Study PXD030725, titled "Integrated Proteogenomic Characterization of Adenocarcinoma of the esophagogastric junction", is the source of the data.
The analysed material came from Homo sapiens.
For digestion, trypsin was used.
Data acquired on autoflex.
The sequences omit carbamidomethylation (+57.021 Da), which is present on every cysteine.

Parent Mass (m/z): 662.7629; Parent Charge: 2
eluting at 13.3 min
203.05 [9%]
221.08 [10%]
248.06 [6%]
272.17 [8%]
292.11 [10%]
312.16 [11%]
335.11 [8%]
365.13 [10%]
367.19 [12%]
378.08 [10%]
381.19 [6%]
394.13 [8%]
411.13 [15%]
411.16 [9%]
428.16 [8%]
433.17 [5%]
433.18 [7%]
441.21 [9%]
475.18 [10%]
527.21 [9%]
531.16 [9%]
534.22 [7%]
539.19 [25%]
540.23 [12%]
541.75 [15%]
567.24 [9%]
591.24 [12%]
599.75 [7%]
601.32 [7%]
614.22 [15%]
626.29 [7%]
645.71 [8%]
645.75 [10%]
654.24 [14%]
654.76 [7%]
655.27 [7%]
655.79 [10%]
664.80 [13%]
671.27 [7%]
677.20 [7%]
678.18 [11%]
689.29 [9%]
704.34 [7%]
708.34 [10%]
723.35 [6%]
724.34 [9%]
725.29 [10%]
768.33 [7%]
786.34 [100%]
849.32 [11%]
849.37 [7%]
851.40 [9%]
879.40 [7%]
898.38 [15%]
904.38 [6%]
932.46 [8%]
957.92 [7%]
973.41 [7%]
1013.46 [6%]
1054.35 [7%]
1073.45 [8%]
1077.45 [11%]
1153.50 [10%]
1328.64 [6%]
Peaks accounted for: y3 +GVH at 312.16, y4 +E at 441.21, y6 +TM(ox) at 689.29, y7 +P at 786.34, y9 +YQ at 1077.45, b3 +CSY at 411.13, b4 +Q at 539.19, y6-18 at 671.27, y7-18 at 768.33, internal-M(ox)EGV at 433.18, internal-PTM(ox)E at 475.18
Top hit: CSYQPTM(ox)EGVH - very high
Modified residues: oxidation on M7
Calculated monoisotopic mass: 1323.5224 Da
Precursor mass error: -8.4 ppm
Intensity explained: 31%
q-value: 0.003
Organism: Homo sapiens
Termini: one end was not made by the enzyme
Residues whose order the peaks leave open: C1-S2, T6-M7, G9-H11